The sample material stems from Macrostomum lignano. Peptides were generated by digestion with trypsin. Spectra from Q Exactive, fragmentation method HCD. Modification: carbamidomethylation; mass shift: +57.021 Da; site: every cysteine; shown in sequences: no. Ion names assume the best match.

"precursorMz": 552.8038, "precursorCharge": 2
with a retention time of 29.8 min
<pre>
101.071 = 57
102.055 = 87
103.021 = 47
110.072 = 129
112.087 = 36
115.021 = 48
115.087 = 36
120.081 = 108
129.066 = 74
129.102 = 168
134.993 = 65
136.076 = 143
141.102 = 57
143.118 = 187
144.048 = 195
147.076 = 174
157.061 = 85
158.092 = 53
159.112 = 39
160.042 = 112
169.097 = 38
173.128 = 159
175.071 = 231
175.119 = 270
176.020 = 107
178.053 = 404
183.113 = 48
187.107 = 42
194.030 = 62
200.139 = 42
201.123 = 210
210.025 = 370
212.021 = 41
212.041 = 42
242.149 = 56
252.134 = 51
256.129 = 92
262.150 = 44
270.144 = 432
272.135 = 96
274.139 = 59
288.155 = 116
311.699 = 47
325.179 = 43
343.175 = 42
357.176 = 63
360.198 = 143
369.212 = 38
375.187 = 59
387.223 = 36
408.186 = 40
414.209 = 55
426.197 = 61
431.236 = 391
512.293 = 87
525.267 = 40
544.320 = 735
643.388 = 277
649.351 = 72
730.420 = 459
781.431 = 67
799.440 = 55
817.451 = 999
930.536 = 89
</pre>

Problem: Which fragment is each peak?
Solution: 175.119 y(1) +R; 360.198 y(3) +AN; 431.236 y(4) +A; 544.320 y(5) +I; 643.388 y(6) +V; 730.420 y(7) +S; 817.451 y(8) +S; 930.536 y(9) +I; 175.071 b(2) +SS; 288.155 b(3) +I; 375.187 b(4) +S; 158.092 y(1)-NH3; 272.135 y(2)-NH3; 343.175 y(3)-NH3; 414.209 y(4)-NH3; 799.440 y(8)-H2O; 157.061 b(2)-H2O; 270.144 b(3)-H2O; 357.176 b(4)-H2O; 147.076 a(2); 159.112 internal SV-CO; 169.097 internal SV-H2O; 173.128 internal SI-CO; 183.113 internal SI-H2O; 187.107 internal SV; 201.123 internal SI; 256.129 internal SSV-H2O; 274.139 internal SSV; 387.223 internal ISSV; 112.087 immonium R-NH3

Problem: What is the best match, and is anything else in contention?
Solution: SSISSVIAANR
Confidence: confident

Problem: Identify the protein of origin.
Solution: VWFA domain-containing protein (BOX15_Mlig016172g1, A0A267EET3), residues 349 to 359 (other genes whose proteins hold it: 5).

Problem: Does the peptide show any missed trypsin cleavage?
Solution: Zero.

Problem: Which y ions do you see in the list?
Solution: y1, y3, y4, y5, y6, y7, y8 and y9.